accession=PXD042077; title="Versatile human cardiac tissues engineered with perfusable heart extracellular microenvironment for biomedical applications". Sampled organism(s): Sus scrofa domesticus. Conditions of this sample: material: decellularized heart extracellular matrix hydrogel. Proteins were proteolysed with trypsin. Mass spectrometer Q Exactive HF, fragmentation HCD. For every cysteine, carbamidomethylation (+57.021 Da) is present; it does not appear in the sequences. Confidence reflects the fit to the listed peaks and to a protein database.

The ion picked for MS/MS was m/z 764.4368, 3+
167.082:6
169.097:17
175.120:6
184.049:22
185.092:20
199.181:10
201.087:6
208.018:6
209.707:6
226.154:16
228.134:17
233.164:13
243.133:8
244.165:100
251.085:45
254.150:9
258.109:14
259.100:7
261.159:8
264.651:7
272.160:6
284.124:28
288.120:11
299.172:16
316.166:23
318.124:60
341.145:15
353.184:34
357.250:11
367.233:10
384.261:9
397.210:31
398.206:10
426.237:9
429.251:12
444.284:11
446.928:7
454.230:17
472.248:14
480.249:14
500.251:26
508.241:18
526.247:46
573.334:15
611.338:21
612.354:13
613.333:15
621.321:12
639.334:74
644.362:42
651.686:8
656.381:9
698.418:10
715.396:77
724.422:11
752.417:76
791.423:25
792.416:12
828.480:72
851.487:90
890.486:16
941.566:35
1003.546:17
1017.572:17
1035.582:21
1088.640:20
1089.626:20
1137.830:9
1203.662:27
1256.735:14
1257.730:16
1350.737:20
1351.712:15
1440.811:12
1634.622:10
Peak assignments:
y2: 244.165
y3: 357.250
y4: 444.284
y5: 573.334
y6: 644.362
y7: 715.396
y8: 828.480
y9: 941.566
y10: 1088.640
y12: 1256.735
y14: 1440.811
b3: 284.124
b4: 397.210
b5: 526.247
b6: 639.334
b7: 752.417
b8: 851.487
b10: 1035.582
b12: 1203.662
b13: 1350.737
y2-H2O: 226.154
b5-H2O: 508.241
b6-H2O: 621.321
b10-H2O: 1017.572
a6: 611.338
a7: 724.422
int(PS-H2O): 167.082
int(PA): 169.097
int(PS): 185.092
int(AE): 201.087
int(FI-CO): 233.164
int(EL): 243.133
int(FI): 261.159
int(AES): 288.120
int(PAF): 316.166
int(PSPA): 353.184
int(PAFI): 429.251
int(PSPAF): 500.251
int(PSPAFI): 613.333
y12 M+1: 1257.730
Top hit: PGELELIVPSPAFILAAESLPK (confidence 0.99)
Precursor neutral mass: 2290.289 Da | Residues the ladder does not order: P1-E3, P9-S10, P11-A12, P21-K22